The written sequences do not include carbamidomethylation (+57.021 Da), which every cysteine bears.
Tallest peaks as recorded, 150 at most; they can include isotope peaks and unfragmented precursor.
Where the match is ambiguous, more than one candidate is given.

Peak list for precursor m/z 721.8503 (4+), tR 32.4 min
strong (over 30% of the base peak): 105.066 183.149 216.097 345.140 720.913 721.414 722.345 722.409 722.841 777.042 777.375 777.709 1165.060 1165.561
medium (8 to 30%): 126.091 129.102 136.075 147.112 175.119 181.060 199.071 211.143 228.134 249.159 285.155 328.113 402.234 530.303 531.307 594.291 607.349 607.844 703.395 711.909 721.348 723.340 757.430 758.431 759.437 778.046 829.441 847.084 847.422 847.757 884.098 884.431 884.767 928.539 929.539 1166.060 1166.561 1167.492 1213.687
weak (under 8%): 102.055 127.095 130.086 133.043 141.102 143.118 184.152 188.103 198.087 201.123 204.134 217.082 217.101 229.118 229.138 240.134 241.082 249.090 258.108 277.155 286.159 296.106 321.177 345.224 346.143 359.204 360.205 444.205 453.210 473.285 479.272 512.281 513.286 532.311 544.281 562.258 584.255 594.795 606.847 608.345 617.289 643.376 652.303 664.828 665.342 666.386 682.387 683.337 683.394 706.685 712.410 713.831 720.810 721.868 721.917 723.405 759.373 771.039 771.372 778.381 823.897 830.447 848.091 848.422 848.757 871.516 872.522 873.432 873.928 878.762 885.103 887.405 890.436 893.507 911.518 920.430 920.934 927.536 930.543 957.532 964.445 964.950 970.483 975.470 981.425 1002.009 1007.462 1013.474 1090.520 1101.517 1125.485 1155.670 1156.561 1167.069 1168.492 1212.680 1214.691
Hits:
1. SQEPIPDDQKVSDDDKEKGEGALPTGK selected as M+1: 0.90
PTMs: none
Formula: C120H195N33O49
Intensity explained: 36%
Cleavages seen: 11 of 26
Source protein: Protein LYRIC (MTDH, Q86UE4)
Residues: 415-441
Organism: Homo sapiens
Order not shown by the fragments: S1-Q2, P4-I5, P6-K10, S12-E17, G19-E20, G21-L23, P24-T25
Peak assignments:
b2: 216.097
y22(3+) isotope: 777.375
y22(3+): 777.042
y22(3+) 2nd isotope: 777.709
b3: 345.140
y22(2+) isotope: 1165.561
y22(2+): 1165.060
y24(3+) isotope: 847.422
b3-17: 328.113
y22(2+) 2nd isotope: 1166.060
y5-18(2+): 249.159
y24(3+) 2nd isotope: 847.757
y4: 402.234
y1-18: 129.102
b2-17: 199.071
y22(3+) 3rd isotope: 778.046
y24(3+): 847.084
y22(2+) 3rd isotope: 1166.561
y1: 147.112
y9: 829.441
y2: 204.134
b2 isotope: 217.101
y24(3+) 3rd isotope: 848.091
y16(2+): 823.897
int EKGE: 444.205
b3 isotope: 346.143
a2: 188.103
b2-18: 198.087
imm(E): 102.055
y7: 643.376
y17(2+) isotope: 873.928
y10: 957.532
y9 isotope: 830.447
y10(2+): 479.272
y17(2+): 873.432
int EGA: 258.108
int PDDQKV: 683.337
y1-17: 130.086

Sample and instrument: The sample originates from Homo sapiens. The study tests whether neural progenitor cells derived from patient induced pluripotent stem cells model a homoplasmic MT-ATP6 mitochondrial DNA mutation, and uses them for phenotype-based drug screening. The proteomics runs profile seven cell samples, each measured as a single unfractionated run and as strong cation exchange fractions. Sample details: method: strong cation exchange fractionation; extract: strong cation exchange peptide fraction; fraction: SCX fraction 4. The proteins had been digested by trypsin. Ions fragmented via HCD.